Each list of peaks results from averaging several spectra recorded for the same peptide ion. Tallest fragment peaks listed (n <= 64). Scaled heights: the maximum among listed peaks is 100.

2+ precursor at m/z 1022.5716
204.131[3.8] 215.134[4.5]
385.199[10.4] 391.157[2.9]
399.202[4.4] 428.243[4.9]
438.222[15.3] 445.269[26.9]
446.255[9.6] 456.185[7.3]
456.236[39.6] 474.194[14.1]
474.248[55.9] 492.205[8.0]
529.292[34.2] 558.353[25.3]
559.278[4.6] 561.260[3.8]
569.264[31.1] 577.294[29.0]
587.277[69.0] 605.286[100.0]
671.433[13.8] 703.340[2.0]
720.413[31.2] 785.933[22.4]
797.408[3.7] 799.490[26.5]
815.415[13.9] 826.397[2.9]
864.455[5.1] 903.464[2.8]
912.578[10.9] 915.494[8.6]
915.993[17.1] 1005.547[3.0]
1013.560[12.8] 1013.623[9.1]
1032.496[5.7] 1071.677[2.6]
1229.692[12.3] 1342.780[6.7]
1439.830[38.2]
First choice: TLSTAMPLSETLQLLQLGK - very strong
PTMs: none
Calculated monoisotopic mass: 2043.1286 Da
Intensity explained: 81%
Source protein: Sucrose-phosphate synthase (SPS, P31927)
Residues: 822-840
Protein's organism: Zea mays
Residues the ladder does not order: T1-L2, S3-A5, S9-E10, Q16-L17, G18-K19
Labelled peaks: 204.131 y(2)+ | 215.134 b(2)+ | 385.199 b(4)-H2O+ | 391.157 int(STAM) | 428.243 y(4)-NH3+ | 445.269 y(4)+ | 446.255 a(5)+ | 456.236 b(5)-H2O+ | 474.248 b(5)+ | 558.353 y(5)+ | 577.294 a(6)+ | 587.277 b(6)-H2O+ | 605.286 b(6)+ | 671.433 y(6)+ | 720.413 y(13)++ | 785.933 y(14)++ | 797.408 b(8)-H2O+ | 799.490 y(7)+ | 815.415 b(8)+ | 912.578 y(8)+ | 915.494 y(17)++ | 915.993 y(17)++ iso1 | 1013.560 prec-H2O++ | 1013.623 y(9)+ | 1229.692 y(11)+ | 1342.780 y(12)+ | 1439.830 y(13)+

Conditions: This sample is of Zea mays origin. Ions fragmented via CID.